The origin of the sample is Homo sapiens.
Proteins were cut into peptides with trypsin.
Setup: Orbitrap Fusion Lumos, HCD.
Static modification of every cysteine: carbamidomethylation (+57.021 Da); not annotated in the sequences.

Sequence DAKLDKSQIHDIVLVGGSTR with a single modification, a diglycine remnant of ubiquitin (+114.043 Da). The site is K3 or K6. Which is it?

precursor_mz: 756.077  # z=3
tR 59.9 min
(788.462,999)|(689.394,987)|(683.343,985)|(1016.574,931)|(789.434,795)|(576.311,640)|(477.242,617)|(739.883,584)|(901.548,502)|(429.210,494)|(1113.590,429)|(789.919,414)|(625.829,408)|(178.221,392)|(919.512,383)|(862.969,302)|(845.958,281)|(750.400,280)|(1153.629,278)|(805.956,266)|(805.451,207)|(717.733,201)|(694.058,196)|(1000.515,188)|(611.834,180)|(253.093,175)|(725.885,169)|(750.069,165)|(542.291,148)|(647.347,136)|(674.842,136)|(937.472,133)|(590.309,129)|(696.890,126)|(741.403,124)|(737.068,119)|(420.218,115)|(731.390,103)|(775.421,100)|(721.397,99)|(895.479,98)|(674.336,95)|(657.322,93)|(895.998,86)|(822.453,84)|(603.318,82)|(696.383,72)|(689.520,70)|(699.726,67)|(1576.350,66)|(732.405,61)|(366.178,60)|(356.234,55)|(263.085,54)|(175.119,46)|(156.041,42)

Checked against b3 at 429.210, y16^2 at 862.969 and y17^2 at 919.512: K3 fits, no fit for K6. Modification site K3, peptide DAK[GG]LDKSQIHDIVLVGGSTR.

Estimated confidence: 0.99
Fragment assignments: 175.119 y1, 420.218 y4, 477.242 y5, 576.311 y6, 689.394 y7, 788.462 y8, 901.548 y9, 1016.574 y10, 1153.629 y11, 741.403 y14^2, 805.451 y15^2, 862.969 y16^2, 919.512 y17^2, 694.058 y18^3, 717.733 y19^3, 429.210 b3, 542.291 b4, 657.322 b5, 1000.515 b8, 1113.590 b9, 625.829 b10^2, 683.343 b11^2, 739.883 b12^2, 845.958 b14^2, 732.405 y14-H2O^2, 674.336 b11-H2O^2, 750.069 prec-H2O^3, 750.400 prec-NH3^3, 253.093 int(HD), 366.178 int(IHD), 674.842 b11-H2O^2 M+1, 805.956 y15^2 M+1